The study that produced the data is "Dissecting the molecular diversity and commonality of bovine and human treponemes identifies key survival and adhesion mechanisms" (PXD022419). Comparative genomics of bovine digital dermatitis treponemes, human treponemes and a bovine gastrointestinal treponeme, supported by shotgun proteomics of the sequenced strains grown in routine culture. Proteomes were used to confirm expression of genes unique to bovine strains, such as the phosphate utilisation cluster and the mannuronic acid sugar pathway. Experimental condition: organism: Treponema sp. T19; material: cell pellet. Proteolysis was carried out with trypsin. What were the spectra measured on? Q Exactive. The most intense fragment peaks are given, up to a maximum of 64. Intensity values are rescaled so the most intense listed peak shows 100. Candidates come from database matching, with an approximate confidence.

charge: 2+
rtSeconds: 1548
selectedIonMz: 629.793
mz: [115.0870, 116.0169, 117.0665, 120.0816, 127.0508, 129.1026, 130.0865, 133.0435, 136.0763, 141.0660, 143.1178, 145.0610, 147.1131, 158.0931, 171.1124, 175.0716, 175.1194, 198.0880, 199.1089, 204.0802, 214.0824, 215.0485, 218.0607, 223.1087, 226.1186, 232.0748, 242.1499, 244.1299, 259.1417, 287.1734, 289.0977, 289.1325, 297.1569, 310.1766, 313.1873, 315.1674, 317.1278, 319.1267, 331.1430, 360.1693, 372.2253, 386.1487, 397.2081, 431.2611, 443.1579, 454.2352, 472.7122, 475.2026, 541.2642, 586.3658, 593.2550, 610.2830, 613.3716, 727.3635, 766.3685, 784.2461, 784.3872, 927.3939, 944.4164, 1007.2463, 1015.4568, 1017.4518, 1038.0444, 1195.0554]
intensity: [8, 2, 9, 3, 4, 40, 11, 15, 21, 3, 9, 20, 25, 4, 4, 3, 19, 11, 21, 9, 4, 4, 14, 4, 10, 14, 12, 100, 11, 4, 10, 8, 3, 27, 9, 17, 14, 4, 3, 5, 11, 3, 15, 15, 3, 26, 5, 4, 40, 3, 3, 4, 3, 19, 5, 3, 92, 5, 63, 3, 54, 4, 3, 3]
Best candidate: SGVAC(+57.02)GVSSGSYK (confidence 99%)
Elemental formula: C51H83N15O20S; Monoisotopic mass: 1257.5660 Da; Explained intensity: 80%; Backbone bonds with an ion: 10 of 12; From protein: Ketosynthase family 3 (KS3) domain-containing protein (HMPREF9195_00727, A0AA87NND1); Location: 100-112; Termini: one end was not made by the enzyme
Annotation: a2 117.0665, b2-H2O 127.0508, y1-H2O 129.1026, y1-NH3 130.0865, Imm-C(cam) 133.0435, Imm-Y 136.0763, VA-CO internal 143.1178, b2 145.0610, y1 147.1131, VA internal 171.1124, SS internal 175.0716, AC(+57.02)-CO internal 204.0802, C(+57.02)G internal 218.0607, b3-H2O 226.1186, AC(+57.02) internal 232.0748, b3 244.1299, a4 287.1734, AC(+57.02)G internal 289.0977, b4-H2O 297.1569, y2 310.1766, b4 315.1674, C(+57.02)GV internal 317.1278, SSGS internal 319.1267, VAC(+57.02) internal 331.1430, y3 397.2081, y4 454.2352, y9++ 472.7122, b5 475.2026, y5 541.2642, y6-H2O 610.2830, y7 727.3635, y8-H2O 766.3685, y8 784.3872, y9-NH3 927.3939, y9 944.4164, y10 1015.4568